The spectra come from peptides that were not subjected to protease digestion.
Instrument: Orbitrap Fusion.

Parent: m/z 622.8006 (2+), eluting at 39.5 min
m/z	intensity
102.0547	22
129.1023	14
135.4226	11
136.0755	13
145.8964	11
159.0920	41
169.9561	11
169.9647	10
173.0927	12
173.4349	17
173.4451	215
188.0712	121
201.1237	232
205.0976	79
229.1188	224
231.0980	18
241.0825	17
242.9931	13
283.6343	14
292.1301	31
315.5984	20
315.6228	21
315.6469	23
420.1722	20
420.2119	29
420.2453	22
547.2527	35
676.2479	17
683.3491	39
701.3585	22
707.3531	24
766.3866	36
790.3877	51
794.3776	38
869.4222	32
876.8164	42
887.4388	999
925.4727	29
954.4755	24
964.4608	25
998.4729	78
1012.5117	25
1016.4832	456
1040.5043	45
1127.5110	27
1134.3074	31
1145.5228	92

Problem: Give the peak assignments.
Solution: {"205.0976": "y1", "292.1301": "y2", "547.2527": "y5", "790.3877": "y7", "887.4388": "y8", "1016.4832": "y9", "1145.5228": "y10", "229.1188": "b2", "1040.5043": "b10", "869.4222": "y8-H2O", "998.4729": "y9-H2O", "1127.5110": "y10-H2O", "201.1237": "a2", "1012.5117": "a10", "102.0547": "imm(E)", "159.0920": "imm(W)"}

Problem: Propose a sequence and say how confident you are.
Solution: VEEPSRPSASW - almost certain

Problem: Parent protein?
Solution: Forkhead box protein M1 (FOXM1, Q08050), residues 219 to 229.